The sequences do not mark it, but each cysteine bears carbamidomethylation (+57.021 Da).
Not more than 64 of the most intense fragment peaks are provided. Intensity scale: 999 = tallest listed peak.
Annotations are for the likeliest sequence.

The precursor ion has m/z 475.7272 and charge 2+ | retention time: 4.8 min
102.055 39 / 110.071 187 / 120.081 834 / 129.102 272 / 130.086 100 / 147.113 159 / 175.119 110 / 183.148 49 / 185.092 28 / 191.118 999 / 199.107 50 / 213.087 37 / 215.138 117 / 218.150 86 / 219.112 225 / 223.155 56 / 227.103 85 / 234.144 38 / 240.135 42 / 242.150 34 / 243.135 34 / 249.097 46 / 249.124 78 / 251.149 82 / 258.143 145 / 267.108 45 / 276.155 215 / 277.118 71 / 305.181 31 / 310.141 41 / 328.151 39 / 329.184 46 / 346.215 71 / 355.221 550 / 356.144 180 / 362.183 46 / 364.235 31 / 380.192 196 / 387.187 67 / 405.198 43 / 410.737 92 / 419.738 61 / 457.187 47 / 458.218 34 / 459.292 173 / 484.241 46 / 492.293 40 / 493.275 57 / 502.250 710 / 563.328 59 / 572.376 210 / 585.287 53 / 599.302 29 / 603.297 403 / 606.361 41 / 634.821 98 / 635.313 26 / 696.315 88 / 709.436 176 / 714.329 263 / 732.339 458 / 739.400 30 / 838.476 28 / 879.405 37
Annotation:
102.055 E immonium
120.081 F immonium
129.102 y1-18
130.086 y1-17
147.113 y1
191.118 a2
199.107 internal TP
219.112 b2
227.103 internal PE
249.124 internal FE-28
258.143 y2-18
276.155 y2
277.118 internal FE
310.141 internal ETP-18
328.151 internal ETP
356.144 internal PEE
387.187 y3-18
405.198 y3
484.241 y4-18
502.250 y4
585.287 y5-18
603.297 y5
714.329 y6-18
732.339 y6
879.405 y7
Likeliest peptide: AFETPEEK (confident, 99%)
Modified residues: none; Theoretical neutral mass: 949.4393 Da; Error: +0.6 ppm; Intensity explained: 63%; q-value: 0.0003
Probably mixed in: LEHLLQAK/2 at m/z 476.28, with y2 218.150, b2 243.135, b3 380.192, y4 459.292, b4 493.275, y5 572.376, b5 606.361, y6 709.436, y7 838.476

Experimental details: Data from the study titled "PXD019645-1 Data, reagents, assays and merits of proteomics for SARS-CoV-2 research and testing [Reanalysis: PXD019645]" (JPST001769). Digest: trypsin. The instrument used was Orbitrap Fusion Lumos.